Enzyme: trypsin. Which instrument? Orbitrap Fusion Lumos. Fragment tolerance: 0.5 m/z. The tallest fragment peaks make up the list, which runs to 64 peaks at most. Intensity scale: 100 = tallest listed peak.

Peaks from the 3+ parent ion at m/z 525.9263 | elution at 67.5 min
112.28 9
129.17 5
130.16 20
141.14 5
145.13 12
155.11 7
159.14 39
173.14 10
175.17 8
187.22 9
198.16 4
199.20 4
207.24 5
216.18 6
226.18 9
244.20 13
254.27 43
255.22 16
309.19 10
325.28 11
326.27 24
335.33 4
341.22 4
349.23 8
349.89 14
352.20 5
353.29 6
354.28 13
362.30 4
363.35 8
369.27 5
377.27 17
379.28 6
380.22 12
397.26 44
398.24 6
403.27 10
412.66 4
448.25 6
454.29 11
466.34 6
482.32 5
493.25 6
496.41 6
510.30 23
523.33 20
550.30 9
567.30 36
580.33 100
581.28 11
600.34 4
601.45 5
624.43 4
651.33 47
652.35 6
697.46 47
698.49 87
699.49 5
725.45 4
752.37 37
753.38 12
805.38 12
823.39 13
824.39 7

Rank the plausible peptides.
[+26.0157]-QGNALGWATAGGSGFR
Confidence: 0.90

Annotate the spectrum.
580.33,y6
651.33,y7
397.26,b4
159.14,imm. W
752.37,y8
567.30,b6
326.27,b3 or y7 2+
510.30,b5
523.33,y5
823.39,y9
380.22,b4-NH3
805.38,y9-H2O
581.28,y6 isotope
454.29,b9-H2O 2+
403.27,y9-H2O 2+
309.19,b3-NH3
550.30,b6-NH3
175.17,y1
155.11,b1
379.28,y3
398.24,b4 isotope
466.34,y4
448.25,y4-H2O
652.35,y7 isotope
493.25,b5-NH3
482.32,a5
362.30,y3-NH3

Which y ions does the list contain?
y1, y3, y4, y5, y6, y7, y8 and y9.

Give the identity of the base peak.
mz=580.33; ion=y6; description=the last 6 residues (GGSGFR), charge 1+